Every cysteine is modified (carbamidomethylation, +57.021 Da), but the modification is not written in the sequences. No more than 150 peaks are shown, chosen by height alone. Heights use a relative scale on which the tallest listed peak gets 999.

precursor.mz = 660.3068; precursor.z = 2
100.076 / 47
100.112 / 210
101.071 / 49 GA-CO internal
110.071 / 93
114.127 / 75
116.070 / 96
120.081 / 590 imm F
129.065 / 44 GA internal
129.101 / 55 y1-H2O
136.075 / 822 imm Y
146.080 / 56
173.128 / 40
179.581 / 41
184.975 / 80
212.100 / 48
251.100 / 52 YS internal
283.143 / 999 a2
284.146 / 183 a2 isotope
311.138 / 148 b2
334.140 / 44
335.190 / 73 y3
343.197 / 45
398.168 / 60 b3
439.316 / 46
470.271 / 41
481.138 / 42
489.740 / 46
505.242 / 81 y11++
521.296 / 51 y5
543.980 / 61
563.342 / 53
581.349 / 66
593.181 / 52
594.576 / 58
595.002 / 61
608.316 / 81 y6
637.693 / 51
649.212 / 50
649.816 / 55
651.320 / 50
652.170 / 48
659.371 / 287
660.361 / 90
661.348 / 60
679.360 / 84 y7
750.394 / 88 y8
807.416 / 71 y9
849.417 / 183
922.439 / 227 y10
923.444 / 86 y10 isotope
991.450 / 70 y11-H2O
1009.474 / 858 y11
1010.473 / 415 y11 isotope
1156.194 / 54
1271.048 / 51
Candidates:
#1 FYSN[Deamidated]GAASSVSTK [99%]
Precursor mass error: -3.8 ppm
Share of listed intensity explained: 69%
Bonds covered: 8 of 12
Stretches of unproven order: F1-Y2, S9-V10, S11-K13

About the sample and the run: The biological source of the sample is Homo sapiens. Fragmentation type: HCD.